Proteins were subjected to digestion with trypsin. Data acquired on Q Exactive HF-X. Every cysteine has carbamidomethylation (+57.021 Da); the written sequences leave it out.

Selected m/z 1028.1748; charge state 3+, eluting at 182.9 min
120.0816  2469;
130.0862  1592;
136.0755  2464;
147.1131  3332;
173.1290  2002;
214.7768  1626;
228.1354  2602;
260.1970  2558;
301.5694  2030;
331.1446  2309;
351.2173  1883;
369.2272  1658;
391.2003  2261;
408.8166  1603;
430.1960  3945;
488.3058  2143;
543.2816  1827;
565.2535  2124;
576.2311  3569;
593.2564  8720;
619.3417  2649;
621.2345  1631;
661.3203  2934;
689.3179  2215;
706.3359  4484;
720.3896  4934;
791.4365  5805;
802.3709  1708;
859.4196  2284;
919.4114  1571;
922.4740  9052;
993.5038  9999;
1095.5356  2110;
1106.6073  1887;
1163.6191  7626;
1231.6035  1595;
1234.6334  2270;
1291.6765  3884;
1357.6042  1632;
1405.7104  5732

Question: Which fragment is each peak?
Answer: [(130.0862, "y1-NH3"), (136.0755, "immonium Y"), (147.1131, "y1"), (228.1354, "internal-LN"), (260.1970, "y2"), (331.1446, "internal-IGC"), (391.2003, "internal-LNY"), (430.1960, "b4"), (488.3058, "y4"), (576.2311, "b5-NH3"), (593.2564, "b5"), (619.3417, "y5"), (689.3179, "b6-NH3"), (706.3359, "b6"), (720.3896, "y6"), (791.4365, "y7"), (859.4196, "b8-NH3"), (922.4740, "y8"), (993.5038, "y9"), (1095.5356, "y22-NH3 2+"), (1106.6073, "y10"), (1163.6191, "y11"), (1231.6035, "b12-NH3"), (1234.6334, "y12"), (1291.6765, "y13"), (1405.7104, "y14")]

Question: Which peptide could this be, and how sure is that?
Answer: SDLNYIGLDGSIGCLVNGAGLAMATMDIIK
Confidence: 99%

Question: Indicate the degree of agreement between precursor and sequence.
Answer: Calculation gives m/z 1028.1801, hence an error of -5.2 ppm.

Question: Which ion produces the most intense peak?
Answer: m/z 993.5038, ion y9, the last 9 residues (AMATMDIIK), charge 1+.